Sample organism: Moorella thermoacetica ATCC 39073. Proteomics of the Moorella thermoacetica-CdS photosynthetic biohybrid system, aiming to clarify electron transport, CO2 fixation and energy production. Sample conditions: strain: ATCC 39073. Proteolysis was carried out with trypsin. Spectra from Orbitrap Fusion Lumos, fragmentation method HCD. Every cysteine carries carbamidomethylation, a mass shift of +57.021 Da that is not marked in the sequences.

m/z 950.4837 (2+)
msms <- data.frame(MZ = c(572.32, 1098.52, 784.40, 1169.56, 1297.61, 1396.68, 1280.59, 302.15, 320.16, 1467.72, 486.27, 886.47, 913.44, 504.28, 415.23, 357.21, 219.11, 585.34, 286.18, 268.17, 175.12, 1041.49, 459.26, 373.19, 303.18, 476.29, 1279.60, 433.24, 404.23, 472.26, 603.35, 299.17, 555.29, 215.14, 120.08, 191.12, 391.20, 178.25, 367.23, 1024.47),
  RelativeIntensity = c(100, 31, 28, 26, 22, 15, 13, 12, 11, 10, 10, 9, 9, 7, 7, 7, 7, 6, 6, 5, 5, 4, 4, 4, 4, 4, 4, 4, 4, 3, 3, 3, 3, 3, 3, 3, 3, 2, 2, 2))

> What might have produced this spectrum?
FATLAVQAGQEPDPATGAR
Chance of being right: 99%
Other contenders: -

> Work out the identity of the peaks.
120.08 Imm-F, 175.12 y1, 191.12 a2, 215.14 int. TL, 219.11 b2, 268.17 int. ATL-18, 286.18 int. ATL, 299.17 int. AVQ, 302.15 b3-18, 303.18 y3, 320.16 b3, 357.21 int. ATLA, 404.23 y4, 415.23 b4-18, 433.24 b4, 476.29 a5, 486.27 b5-18, 504.28 b5, 555.29 y6-17, 572.32 y6, 585.34 b6-18, 603.35 b6, 784.40 y8, 913.44 y9, 1024.47 y10-17, 1041.49 y10, 1098.52 y11, 1169.56 y12, 1279.60 y13-18, 1280.59 y13-17, 1297.61 y13, 1396.68 y14, 1467.72 y15

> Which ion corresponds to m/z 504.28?
Ion b5 is the peak at m/z 504.28: the first 5 residues (FATLA), charge 1+.

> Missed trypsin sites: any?
Zero.

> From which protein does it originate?
O-succinylhomoserine sulfhydrylase (Moth_1309, Q2RIW7), residues 9 to 27; the same sequence is also encoded elsewhere (other genes: 2).